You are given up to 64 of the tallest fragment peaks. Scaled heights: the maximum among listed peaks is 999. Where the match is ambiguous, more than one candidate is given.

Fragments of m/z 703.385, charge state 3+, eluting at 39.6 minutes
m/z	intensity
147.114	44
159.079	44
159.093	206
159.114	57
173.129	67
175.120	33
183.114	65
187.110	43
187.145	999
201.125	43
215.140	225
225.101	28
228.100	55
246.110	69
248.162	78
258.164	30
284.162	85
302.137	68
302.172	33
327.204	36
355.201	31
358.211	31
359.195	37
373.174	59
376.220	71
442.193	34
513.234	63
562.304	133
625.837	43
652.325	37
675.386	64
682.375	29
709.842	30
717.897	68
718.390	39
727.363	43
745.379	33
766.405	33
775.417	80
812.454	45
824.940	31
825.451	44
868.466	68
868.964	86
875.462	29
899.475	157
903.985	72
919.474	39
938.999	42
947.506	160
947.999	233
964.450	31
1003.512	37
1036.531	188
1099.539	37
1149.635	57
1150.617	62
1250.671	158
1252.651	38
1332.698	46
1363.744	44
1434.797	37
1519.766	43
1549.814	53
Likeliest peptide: TLSASVDAITIHSHLWQTK, very high, 99%
Modifications: none
Bonds covered: 17 of 18
Neutral mass: 2107.133 Da
Peak annotations:
147.114	44	y1
159.079	44	int(SA)
159.093	206	imm(W)
159.114	57	int(SV-CO)
173.129	67	int(LS-CO)
175.120	33	none
183.114	65	int(LS-H2O)
187.110	43	int(SV)
187.145	999	a2
201.125	43	int(LS)
215.140	225	b2
225.101	28	int(HS)
228.100	55	int(SAS-H2O)
246.110	69	int(SAS)
248.162	78	y2
258.164	30	none
284.162	85	b3-H2O
302.137	68	int(SVD)
302.172	33	b3
327.204	36	none
355.201	31	b4-H2O
358.211	31	y3-H2O
359.195	37	y3-NH3
373.174	59	int(ASVD)
376.220	71	y3
442.193	34	none
513.234	63	none
562.304	133	y4
625.837	43	y10^2+
652.325	37	none
675.386	64	y5
682.375	29	y11^2+
709.842	30	none
717.897	68	y12^2+
718.390	39	none
727.363	43	b8-H2O
745.379	33	b8
766.405	33	y13-H2O^2+
775.417	80	y13^2+
812.454	45	y6
824.940	31	y14^2+
825.451	44	none
868.466	68	y15^2+
868.964	86	y15^2+ iso1
875.462	29	none
899.475	157	y7
903.985	72	y16^2+
919.474	39	none
938.999	42	y17-NH3^2+
947.506	160	y17^2+
947.999	233	y17^2+ iso1
964.450	31	none
1003.512	37	none
1036.531	188	y8
1099.539	37	none
1149.635	57	y9
1150.617	62	none
1250.671	158	y10
1252.651	38	none
1332.698	46	none
1363.744	44	y11
1434.797	37	y12
1519.766	43	none
1549.814	53	y13

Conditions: Digest: trypsin. The instrument used was Q Exactive.